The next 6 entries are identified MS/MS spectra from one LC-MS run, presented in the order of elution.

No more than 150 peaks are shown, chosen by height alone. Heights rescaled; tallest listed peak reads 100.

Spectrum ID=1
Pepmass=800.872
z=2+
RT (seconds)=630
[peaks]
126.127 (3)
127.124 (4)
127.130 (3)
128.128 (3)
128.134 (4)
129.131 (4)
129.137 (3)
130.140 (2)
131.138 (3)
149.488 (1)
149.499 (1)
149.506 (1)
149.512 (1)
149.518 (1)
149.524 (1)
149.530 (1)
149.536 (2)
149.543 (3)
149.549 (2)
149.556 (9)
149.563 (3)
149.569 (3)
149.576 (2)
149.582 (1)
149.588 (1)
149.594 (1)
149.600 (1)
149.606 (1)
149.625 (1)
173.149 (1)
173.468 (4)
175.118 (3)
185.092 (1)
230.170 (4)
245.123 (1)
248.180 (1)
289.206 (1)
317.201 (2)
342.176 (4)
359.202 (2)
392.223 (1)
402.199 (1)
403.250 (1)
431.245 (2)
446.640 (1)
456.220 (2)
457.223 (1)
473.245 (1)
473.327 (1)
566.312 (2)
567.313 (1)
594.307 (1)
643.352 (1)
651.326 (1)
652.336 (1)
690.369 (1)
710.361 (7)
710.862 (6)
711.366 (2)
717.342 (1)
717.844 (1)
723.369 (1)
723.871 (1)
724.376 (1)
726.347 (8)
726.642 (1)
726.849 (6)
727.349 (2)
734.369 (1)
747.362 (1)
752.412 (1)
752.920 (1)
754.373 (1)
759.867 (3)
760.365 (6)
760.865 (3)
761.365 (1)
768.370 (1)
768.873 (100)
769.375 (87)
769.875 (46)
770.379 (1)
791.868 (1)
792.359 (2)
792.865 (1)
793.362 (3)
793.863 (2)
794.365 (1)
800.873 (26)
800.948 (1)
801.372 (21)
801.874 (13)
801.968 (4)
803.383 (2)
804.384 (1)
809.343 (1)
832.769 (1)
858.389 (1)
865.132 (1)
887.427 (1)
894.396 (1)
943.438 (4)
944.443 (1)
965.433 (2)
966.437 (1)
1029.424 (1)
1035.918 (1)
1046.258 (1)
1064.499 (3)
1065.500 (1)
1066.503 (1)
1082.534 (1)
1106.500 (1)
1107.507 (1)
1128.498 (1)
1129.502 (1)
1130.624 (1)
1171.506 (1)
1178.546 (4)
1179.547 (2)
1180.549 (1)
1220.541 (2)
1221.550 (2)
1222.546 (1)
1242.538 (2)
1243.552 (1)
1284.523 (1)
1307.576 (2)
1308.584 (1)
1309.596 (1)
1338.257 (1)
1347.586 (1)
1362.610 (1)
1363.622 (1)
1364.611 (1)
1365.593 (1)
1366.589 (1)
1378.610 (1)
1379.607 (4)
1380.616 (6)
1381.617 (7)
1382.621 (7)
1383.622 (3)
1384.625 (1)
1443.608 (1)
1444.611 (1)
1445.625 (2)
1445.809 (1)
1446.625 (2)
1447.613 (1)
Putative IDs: {"(tmt)-SNYGM(ox)C(cam)AVNPSR": 0.90}
Annotation: 126.127 (reporter) | 127.124 (reporter) | 127.130 (reporter) | 128.128 (reporter) | 128.134 (reporter) | 129.131 (reporter) | 129.137 (reporter) | 130.140 (reporter) | 131.138 (reporter) | 175.118 (y1) | 230.170 (whole tag) | 245.123 (y2-NH3) | 289.206 (a1) | 317.201 (b1) | 342.176 (y3-NH3) | 359.202 (y3) | 402.199 (y7²⁺) | 403.250 (a2) | 431.245 (b2) | 456.220 (y4-NH3) | 457.223 (y4-NH3 iso1) | 473.245 (y4) | 566.312 (a3) | 567.313 (a3 iso1) | 594.307 (b3) | 643.352 (y6) | 651.326 (b4) | 734.369 (b5-CH4SO) | 768.873 (p-CH4SO²⁺) | 769.375 (p-CH4SO²⁺ iso1) | 769.875 (p-CH4SO²⁺ iso2) | 770.379 (p-CH4SO²⁺ iso3) | 791.868 (p-H2O²⁺) | 792.359 (p-NH3²⁺) | 792.865 (p-NH3²⁺ iso1) | 800.873 (p²⁺) | 801.372 (p²⁺ iso1) | 801.874 (p²⁺ iso2) | 803.383 (y7) | 804.384 (y7 iso1) | 894.396 (b6-CH4SO) | 943.438 (y9-CH4SO) | 944.443 (y9-CH4SO iso1) | 965.433 (b7-CH4SO) | 966.437 (b7-CH4SO iso1) | 1029.424 (b7) | 1064.499 (b8-CH4SO) | 1065.500 (b8-CH4SO iso1) | 1066.503 (b8-CH4SO iso2) | 1106.500 (y10-CH4SO) | 1107.507 (y10-CH4SO iso1) | 1128.498 (b8) | 1129.502 (b8 iso1) | 1178.546 (b9-CH4SO) | 1179.547 (b9-CH4SO iso1) | 1180.549 (b9-CH4SO iso2) | 1220.541 (y11-CH4SO) | 1221.550 (y11-CH4SO iso1) | 1222.546 (y11-CH4SO iso2) | 1242.538 (b9) | 1243.552 (b9 iso1)

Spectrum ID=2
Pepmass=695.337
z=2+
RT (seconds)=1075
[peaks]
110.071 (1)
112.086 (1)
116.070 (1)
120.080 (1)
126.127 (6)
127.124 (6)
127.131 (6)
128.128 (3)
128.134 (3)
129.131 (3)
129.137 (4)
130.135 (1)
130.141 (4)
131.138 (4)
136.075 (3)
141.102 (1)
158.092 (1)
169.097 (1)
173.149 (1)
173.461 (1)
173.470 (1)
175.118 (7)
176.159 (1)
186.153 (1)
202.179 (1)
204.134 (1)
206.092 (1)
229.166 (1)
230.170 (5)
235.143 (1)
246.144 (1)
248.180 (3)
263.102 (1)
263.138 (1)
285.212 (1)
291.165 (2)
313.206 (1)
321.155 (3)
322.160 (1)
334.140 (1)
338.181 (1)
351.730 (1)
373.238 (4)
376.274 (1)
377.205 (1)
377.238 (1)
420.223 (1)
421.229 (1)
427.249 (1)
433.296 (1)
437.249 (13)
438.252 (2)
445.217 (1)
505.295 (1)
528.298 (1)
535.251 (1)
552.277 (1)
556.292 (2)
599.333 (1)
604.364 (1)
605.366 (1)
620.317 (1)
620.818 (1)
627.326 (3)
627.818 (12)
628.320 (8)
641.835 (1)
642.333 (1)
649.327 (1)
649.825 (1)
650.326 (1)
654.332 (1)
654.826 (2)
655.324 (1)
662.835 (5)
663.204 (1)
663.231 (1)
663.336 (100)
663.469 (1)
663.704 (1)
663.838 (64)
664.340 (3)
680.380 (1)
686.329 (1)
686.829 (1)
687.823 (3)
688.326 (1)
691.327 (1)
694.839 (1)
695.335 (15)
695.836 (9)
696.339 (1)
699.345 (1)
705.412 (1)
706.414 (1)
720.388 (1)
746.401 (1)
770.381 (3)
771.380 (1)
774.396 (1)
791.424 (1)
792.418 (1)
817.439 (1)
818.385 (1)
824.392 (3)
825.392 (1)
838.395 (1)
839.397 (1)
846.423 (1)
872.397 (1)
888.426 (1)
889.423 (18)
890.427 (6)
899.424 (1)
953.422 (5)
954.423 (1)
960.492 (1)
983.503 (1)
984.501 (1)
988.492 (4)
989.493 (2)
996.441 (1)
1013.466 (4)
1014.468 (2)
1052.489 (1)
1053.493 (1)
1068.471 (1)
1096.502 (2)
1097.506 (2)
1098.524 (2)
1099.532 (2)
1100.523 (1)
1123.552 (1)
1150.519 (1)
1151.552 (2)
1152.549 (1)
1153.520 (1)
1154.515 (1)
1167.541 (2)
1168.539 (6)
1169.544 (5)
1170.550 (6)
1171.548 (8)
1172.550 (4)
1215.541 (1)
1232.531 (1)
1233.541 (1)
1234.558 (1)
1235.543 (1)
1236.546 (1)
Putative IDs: {"(tmt)-M(ox)NEAFDVYR": 0.99}
Annotation: 112.086 (R-NH3 immonium) | 120.080 (F immonium) | 126.127 (reporter) | 127.124 (reporter) | 127.131 (reporter) | 128.128 (reporter) | 128.134 (reporter) | 129.131 (reporter) | 129.137 (reporter) | 130.135 (reporter) | 130.141 (reporter) | 131.138 (reporter) | 136.075 (Y immonium) | 158.092 (y1-NH3) | 175.118 (y1) | 230.170 (whole tag) | 321.155 (y2-NH3) | 322.160 (y2-NH3 iso1) | 338.181 (y2) | 377.205 (b1) | 420.223 (y3-NH3) | 427.249 (b2-CH4SO) | 437.249 (y3) | 438.252 (y3 iso1) | 535.251 (y4-NH3) | 552.277 (y4) | 556.292 (b3-CH4SO) | 627.326 (b4-CH4SO) | 663.336 (a4) | 686.329 (p-H2O²⁺) | 686.829 (p-H2O²⁺ iso1) | 691.327 (b4) | 695.335 (p²⁺) | 695.836 (p²⁺ iso1) | 696.339 (p²⁺ iso2) | 699.345 (y5) | 770.381 (y6) | 771.380 (y6 iso1) | 774.396 (b5-CH4SO) | 838.395 (b5) | 839.397 (b5 iso1) | 889.423 (b6-CH4SO) | 890.427 (b6-CH4SO iso1) | 899.424 (y7) | 953.422 (b6) | 954.423 (b6 iso1) | 988.492 (b7-CH4SO) | 989.493 (b7-CH4SO iso1) | 996.441 (y8-NH3) | 1013.466 (y8) | 1014.468 (y8 iso1) | 1052.489 (b7) | 1053.493 (b7 iso1) | 1151.552 (b8-CH4SO) | 1152.549 (b8-CH4SO iso1)

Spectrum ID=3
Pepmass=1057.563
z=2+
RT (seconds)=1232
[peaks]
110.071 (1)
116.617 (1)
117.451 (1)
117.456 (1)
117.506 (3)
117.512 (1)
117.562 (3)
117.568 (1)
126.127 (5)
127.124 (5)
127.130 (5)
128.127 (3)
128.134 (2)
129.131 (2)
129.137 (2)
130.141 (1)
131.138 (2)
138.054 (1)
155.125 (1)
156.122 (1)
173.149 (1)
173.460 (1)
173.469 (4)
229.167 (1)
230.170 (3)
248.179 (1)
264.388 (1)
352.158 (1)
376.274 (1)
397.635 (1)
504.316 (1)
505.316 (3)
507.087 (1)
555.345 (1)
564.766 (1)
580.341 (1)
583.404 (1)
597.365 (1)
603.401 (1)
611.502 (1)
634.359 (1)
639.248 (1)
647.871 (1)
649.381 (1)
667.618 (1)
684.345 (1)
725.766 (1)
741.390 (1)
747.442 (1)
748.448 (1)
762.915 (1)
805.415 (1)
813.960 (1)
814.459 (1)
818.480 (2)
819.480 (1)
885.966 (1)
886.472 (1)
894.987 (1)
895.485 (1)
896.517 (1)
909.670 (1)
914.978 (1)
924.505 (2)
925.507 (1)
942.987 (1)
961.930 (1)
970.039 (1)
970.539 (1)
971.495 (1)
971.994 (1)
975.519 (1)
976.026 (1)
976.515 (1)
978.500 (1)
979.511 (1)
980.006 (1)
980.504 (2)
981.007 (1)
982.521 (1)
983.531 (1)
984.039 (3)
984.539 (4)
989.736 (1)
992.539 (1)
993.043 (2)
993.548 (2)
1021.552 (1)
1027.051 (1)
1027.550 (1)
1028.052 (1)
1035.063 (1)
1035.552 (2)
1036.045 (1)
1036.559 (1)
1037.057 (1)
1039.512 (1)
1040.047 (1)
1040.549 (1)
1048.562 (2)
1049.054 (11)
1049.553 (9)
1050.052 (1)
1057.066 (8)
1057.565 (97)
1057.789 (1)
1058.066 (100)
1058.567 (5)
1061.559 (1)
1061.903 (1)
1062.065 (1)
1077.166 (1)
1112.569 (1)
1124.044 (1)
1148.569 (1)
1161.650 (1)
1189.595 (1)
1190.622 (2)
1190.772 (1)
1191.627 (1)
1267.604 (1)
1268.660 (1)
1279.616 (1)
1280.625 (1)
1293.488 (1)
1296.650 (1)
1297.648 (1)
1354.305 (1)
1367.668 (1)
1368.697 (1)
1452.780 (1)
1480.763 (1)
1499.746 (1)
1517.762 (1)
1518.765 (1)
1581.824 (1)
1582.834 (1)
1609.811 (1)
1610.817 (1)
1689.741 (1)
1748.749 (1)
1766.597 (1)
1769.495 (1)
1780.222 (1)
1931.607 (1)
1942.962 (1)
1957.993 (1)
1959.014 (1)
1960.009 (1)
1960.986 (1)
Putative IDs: {"(tmt)-GGPRPTEGWEALEK(tmt)E": 0.99}
Annotation: 126.127 (reporter) | 127.124 (reporter) | 127.130 (reporter) | 128.127 (reporter) | 128.134 (reporter) | 129.131 (reporter) | 129.137 (reporter) | 130.141 (reporter) | 131.138 (reporter) | 230.170 (whole tag) | 505.316 (y2) | 580.341 (b4-NH3) | 597.365 (b4) | 634.359 (y3) | 684.345 (b11²⁺) | 747.442 (y4) | 748.448 (y4 iso1) | 805.415 (b13²⁺) | 818.480 (y5) | 819.480 (y5 iso1) | 885.966 (y13²⁺) | 886.472 (y13²⁺ iso1) | 896.517 (a7) | 924.505 (b7) | 925.507 (b7 iso1) | 975.519 (b14-NH3²⁺) | 976.026 (b14-NH3²⁺ iso1) | 984.039 (b14²⁺) | 984.539 (b14²⁺ iso1) | 1048.562 (p-H2O²⁺) | 1049.054 (p-NH3²⁺) | 1049.553 (p-NH3²⁺ iso1) | 1050.052 (p-NH3²⁺ iso2) | 1057.565 (p²⁺) | 1058.066 (p²⁺ iso1) | 1058.567 (p²⁺ iso2) | 1190.622 (y8) | 1191.627 (y8 iso1) | 1268.660 (a10) | 1279.616 (b10-NH3) | 1280.625 (b10-NH3 iso1) | 1296.650 (b10) | 1297.648 (b10 iso1) | 1452.780 (a12) | 1480.763 (b12) | 1499.746 (y11-H2O) | 1517.762 (y11) | 1518.765 (y11 iso1) | 1581.824 (a13) | 1582.834 (a13 iso1) | 1609.811 (b13) | 1610.817 (b13 iso1)

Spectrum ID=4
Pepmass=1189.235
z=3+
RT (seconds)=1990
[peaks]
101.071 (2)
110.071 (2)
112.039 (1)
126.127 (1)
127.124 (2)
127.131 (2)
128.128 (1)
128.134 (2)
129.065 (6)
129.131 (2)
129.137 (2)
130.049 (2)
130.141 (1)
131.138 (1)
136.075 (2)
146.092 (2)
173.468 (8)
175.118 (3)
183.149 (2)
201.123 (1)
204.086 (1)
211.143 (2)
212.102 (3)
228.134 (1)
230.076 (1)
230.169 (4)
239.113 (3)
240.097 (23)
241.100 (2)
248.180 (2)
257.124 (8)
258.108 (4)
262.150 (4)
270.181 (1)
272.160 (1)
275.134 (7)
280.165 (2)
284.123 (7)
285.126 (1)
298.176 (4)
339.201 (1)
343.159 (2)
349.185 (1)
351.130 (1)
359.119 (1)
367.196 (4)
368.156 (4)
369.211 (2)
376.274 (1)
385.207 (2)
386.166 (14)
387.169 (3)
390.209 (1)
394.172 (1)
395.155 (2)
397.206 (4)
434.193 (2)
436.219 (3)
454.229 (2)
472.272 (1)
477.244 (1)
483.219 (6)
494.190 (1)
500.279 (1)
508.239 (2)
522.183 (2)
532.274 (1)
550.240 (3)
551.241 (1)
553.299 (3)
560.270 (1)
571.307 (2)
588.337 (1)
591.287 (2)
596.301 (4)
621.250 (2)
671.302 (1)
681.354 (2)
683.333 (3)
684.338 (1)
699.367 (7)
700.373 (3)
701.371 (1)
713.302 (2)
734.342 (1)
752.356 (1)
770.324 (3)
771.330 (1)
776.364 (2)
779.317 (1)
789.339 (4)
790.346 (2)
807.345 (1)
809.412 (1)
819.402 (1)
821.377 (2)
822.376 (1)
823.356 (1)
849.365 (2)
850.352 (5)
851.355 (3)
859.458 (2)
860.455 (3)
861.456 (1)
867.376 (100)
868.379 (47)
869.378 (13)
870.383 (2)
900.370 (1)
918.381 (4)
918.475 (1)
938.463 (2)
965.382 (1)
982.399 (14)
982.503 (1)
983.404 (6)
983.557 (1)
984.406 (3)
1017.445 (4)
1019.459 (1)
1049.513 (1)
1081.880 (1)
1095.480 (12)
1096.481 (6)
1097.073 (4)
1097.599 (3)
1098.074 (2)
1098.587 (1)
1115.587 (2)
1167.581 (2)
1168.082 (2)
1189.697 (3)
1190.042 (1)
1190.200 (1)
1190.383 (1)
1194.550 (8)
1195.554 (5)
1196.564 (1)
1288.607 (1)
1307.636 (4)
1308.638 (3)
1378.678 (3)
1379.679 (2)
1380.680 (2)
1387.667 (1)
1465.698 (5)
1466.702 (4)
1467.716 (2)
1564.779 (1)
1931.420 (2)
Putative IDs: {"(ac)-SQQPLSSSVQPADIYGGDEVSALVLDPGYC(cam)NTR": 0.90}
Annotation: 101.071 (Q immonium) | 126.127 (reporter) | 127.124 (reporter) | 127.131 (reporter) | 128.128 (reporter) | 128.134 (reporter) | 129.131 (reporter) | 129.137 (reporter) | 130.141 (reporter) | 131.138 (reporter) | 136.075 (Y immonium) | 175.118 (y1) | 183.149 (internal PL-CO) | 201.123 (internal LS) | 211.143 (internal PL) | 228.134 (internal VQ) | 230.076 (internal GGD) | 240.097 (b2-H2O) | 241.100 (b2-H2O iso1) | 257.124 (internal QQ) | 258.108 (b2) | 272.160 (internal SAL) | 280.165 (internal PLS-H2O) | 284.123 (internal PAD) | 285.126 (internal PAD iso1) | 298.176 (internal PLS) | 339.201 (internal QPL) | 359.119 (internal GGDE) | 368.156 (b3-H2O) | 385.207 (internal PLSS) | 386.166 (b3) | 387.169 (b3 iso1) | 390.209 (y3) | 397.206 (internal PADI) | 434.193 (y7²⁺) | 483.219 (b4) | 550.240 (y4) | 551.241 (y4 iso1) | 560.270 (internal PADIY) | 571.307 (internal PLSSSV) | 596.301 (b5) | 683.333 (b6) | 684.338 (b6 iso1) | 713.302 (y5) | 752.356 (b7-H2O) | 770.324 (y6) | 771.330 (y6 iso1) | 849.365 (y7-H2O) | 850.352 (y7-NH3) | 851.355 (y7-NH3 iso1) | 867.376 (y7) | 868.379 (y7 iso1) | 869.378 (y7 iso2) | 870.383 (y7 iso3) | 938.463 (b9-H2O) | 965.382 (y8-NH3) | 982.399 (y8) | 983.404 (y8 iso1) | 984.406 (y8 iso2) | 1095.480 (y9) | 1096.481 (y9 iso1) | 1194.550 (y10) | 1195.554 (y10 iso1) | 1196.564 (y10 iso2) | 1307.636 (y11) | 1308.638 (y11 iso1) | 1378.678 (y12) | 1379.679 (y12 iso1) | 1380.680 (y12 iso2) | 1465.698 (y13) | 1466.702 (y13 iso1) | 1467.716 (y13 iso2) | 1564.779 (y14)

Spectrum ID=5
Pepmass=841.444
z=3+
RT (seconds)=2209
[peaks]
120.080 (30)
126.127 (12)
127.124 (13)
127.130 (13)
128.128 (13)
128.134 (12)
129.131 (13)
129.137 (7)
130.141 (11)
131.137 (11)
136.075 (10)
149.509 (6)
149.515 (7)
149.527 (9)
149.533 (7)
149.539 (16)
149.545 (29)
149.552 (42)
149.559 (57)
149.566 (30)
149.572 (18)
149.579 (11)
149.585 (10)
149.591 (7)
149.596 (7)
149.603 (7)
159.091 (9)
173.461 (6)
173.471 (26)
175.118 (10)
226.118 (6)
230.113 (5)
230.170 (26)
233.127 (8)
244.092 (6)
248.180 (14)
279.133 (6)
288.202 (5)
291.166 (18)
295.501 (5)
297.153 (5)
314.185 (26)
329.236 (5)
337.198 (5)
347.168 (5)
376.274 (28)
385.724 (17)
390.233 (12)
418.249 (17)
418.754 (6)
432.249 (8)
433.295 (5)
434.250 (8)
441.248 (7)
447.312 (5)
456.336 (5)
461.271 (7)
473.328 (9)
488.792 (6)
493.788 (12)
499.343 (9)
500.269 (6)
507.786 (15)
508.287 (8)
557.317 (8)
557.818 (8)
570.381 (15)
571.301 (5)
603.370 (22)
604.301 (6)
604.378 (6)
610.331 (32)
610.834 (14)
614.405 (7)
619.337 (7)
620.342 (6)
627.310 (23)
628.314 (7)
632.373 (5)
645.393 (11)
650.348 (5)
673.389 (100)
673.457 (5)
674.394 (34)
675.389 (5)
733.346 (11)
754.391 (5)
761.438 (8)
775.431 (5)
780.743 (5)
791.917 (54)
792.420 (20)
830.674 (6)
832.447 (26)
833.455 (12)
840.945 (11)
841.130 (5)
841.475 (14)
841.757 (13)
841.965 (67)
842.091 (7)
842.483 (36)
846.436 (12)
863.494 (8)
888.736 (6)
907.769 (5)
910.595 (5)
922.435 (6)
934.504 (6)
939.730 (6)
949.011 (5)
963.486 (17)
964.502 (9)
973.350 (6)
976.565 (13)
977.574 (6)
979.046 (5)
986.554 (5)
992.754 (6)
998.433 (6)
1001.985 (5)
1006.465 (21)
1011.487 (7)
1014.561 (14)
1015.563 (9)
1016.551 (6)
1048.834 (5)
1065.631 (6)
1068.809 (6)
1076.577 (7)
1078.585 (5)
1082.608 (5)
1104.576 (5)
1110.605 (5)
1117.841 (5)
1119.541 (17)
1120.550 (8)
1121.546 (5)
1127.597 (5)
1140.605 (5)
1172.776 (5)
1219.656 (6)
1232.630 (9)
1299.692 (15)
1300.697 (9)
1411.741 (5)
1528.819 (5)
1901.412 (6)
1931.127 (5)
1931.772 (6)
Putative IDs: {"(tmt)-ILM(ox)PYINEAIIC(cam)LETGVGDR": 0.90}
Annotation: 126.127 (reporter) | 127.124 (reporter) | 127.130 (reporter) | 128.128 (reporter) | 128.134 (reporter) | 129.131 (reporter) | 129.137 (reporter) | 130.141 (reporter) | 131.137 (reporter) | 136.075 (Y immonium) | 175.118 (y1) | 230.170 (whole tag) | 347.168 (y3) | 456.336 (b2) | 603.370 (b3) | 604.301 (y6) | 604.378 (b3 iso1) | 733.346 (y7) | 846.436 (y8) | 863.494 (b5) | 976.565 (b6) | 977.574 (b6 iso1) | 1006.465 (y9) | 1119.541 (y10) | 1120.550 (y10 iso1) | 1121.546 (y10 iso2) | 1219.656 (b8) | 1232.630 (y11)

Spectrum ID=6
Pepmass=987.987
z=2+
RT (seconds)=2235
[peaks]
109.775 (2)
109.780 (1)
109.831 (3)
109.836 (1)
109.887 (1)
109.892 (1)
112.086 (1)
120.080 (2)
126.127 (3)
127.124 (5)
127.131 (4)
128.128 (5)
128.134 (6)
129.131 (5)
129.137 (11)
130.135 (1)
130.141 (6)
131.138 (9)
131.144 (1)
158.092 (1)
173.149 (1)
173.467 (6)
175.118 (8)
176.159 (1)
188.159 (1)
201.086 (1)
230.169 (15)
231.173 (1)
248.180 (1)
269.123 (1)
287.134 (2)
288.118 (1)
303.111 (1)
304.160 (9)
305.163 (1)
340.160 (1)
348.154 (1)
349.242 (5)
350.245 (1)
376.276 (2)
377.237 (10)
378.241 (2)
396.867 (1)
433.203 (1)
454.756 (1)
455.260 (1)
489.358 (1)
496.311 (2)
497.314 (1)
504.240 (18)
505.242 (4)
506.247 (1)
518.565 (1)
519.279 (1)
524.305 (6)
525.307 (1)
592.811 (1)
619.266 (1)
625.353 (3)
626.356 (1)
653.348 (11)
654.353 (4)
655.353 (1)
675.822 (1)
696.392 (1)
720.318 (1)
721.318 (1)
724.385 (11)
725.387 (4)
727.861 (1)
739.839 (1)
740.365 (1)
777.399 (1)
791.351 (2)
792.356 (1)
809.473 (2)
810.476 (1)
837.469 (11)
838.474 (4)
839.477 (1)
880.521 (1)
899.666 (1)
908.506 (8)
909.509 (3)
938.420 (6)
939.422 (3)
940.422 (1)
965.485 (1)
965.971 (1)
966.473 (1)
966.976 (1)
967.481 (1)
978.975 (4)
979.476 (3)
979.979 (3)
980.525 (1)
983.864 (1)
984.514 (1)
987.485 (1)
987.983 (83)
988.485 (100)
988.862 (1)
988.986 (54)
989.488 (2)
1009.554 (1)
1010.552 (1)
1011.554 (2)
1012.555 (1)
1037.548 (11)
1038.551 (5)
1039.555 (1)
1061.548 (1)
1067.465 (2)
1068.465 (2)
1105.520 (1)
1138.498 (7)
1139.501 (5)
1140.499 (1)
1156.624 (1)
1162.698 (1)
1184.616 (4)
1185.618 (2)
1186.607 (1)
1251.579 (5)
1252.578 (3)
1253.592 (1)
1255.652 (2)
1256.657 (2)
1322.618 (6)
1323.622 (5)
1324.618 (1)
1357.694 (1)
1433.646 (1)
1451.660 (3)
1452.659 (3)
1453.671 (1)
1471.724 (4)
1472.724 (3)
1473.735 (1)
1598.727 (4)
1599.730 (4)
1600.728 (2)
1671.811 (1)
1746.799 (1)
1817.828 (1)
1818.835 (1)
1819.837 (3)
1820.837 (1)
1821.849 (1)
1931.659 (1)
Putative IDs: {"(tmt)-FFEALAEFATDAEER": 0.99}
Annotation: 112.086 (R-NH3 immonium) | 120.080 (F immonium) | 126.127 (reporter) | 127.124 (reporter) | 127.131 (reporter) | 128.128 (reporter) | 128.134 (reporter) | 129.131 (reporter) | 129.137 (reporter) | 130.135 (reporter) | 130.141 (reporter) | 131.138 (reporter) | 131.144 (reporter) | 158.092 (y1-NH3) | 175.118 (y1) | 201.086 (internal EA) | 230.169 (whole tag) | 231.173 (whole tag iso1) | 287.134 (y2-NH3) | 288.118 (internal ATD) | 304.160 (y2) | 305.163 (y2 iso1) | 348.154 (internal FEA) | 349.242 (a1) | 350.245 (a1 iso1) | 377.237 (b1) | 378.241 (b1 iso1) | 433.203 (y3) | 496.311 (a2) | 497.314 (a2 iso1) | 504.240 (y4) | 505.242 (y4 iso1) | 506.247 (y4 iso2) | 524.305 (b2) | 525.307 (b2 iso1) | 619.266 (y5) | 625.353 (a3) | 626.356 (a3 iso1) | 653.348 (b3) | 654.353 (b3 iso1) | 655.353 (b3 iso2) | 696.392 (a4) | 720.318 (y6) | 721.318 (y6 iso1) | 724.385 (b4) | 725.387 (b4 iso1) | 791.351 (y7) | 792.356 (y7 iso1) | 809.473 (a5) | 810.476 (a5 iso1) | 837.469 (b5) | 838.474 (b5 iso1) | 839.477 (b5 iso2) | 908.506 (b6) | 909.509 (b6 iso1) | 938.420 (y8) | 939.422 (y8 iso1) | 940.422 (y8 iso2) | 978.975 (p-H2O²⁺) | 979.476 (p-H2O²⁺ iso1) | 979.979 (p-H2O²⁺ iso2) | 987.983 (p²⁺) | 988.485 (p²⁺ iso1) | 988.986 (p²⁺ iso2) | 989.488 (p²⁺ iso3) | 1009.554 (a7) | 1010.552 (a7 iso1) | 1037.548 (b7) | 1038.551 (b7 iso1) | 1039.555 (b7 iso2) | 1067.465 (y9) | 1068.465 (y9 iso1) | 1138.498 (y10) | 1139.501 (y10 iso1) | 1140.499 (y10 iso2) | 1156.624 (a8) | 1184.616 (b8) | 1185.618 (b8 iso1) | 1251.579 (y11) | 1252.578 (y11 iso1) | 1253.592 (y11 iso2) | 1255.652 (b9) | 1256.657 (b9 iso1) | 1322.618 (y12) | 1323.622 (y12 iso1) | 1324.618 (y12 iso2) | 1433.646 (y13-H2O) | 1451.660 (y13) | 1452.659 (y13 iso1) | 1453.671 (y13 iso2) | 1471.724 (b11) | 1472.724 (b11 iso1) | 1473.735 (b11 iso2) | 1598.727 (y14) | 1599.730 (y14 iso1) | 1600.728 (y14 iso2) | 1671.811 (b13)

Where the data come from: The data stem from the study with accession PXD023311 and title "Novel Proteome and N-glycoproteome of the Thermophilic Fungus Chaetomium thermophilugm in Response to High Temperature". Source species: Thermochaetoides thermophila. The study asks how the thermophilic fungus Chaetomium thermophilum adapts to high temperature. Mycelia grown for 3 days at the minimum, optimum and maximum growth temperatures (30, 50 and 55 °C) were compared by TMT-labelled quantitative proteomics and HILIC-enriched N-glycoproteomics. Sample details: strain: CGMCC 3.17990; material: mycelium; medium: CCM medium; time: 3 days growth; temperature: 30, 50 and 55 °C mixed in one TMT set; fraction: 9. The protein sample was treated with trypsin for digestion. Tandem mass spectra were obtained on Q Exactive Plus by means of HCD fragmentation.